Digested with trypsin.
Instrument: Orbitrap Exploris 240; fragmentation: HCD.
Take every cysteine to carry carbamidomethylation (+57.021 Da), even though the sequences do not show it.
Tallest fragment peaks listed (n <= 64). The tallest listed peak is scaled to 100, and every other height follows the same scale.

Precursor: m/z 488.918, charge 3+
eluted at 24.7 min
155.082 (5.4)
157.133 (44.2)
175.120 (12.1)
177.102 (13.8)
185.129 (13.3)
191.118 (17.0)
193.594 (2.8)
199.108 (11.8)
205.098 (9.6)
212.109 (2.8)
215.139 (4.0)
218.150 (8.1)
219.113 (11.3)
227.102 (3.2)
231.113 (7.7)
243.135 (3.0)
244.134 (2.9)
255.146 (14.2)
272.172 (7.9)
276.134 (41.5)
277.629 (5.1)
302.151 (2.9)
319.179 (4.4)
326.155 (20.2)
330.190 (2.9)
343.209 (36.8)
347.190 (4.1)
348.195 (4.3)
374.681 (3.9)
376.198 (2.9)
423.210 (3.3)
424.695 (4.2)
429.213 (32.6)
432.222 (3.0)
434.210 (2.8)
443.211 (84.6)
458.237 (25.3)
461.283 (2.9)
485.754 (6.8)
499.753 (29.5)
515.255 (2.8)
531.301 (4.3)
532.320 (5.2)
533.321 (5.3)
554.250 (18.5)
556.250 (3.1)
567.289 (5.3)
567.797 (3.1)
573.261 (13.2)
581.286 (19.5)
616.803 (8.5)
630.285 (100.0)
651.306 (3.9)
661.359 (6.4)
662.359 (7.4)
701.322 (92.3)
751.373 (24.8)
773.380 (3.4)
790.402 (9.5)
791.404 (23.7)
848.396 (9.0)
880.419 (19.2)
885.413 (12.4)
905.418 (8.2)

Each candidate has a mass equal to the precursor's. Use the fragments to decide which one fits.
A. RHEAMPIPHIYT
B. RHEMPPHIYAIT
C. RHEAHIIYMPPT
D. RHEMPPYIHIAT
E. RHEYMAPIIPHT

B: RHEMPPHIYAIT.

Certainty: very high, 99%
Peaks accounted for:
| m/z | ion |
|---|---|
| 423.210 | b3 |
| 212.109 | b3++ |
| 554.250 | b4 |
| 277.629 | b4++ |
| 651.306 | b5 |
| 326.155 | b5++ |
| 374.681 | b6++ |
| 885.413 | b7 |
| 443.211 | b7++ |
| 499.753 | b8++ |
| 581.286 | b9++ |
| 616.803 | b10++ |
| 215.139 | y2-H2O |
| 434.210 | b7-H2O++ |
| 348.195 | int(IYA) |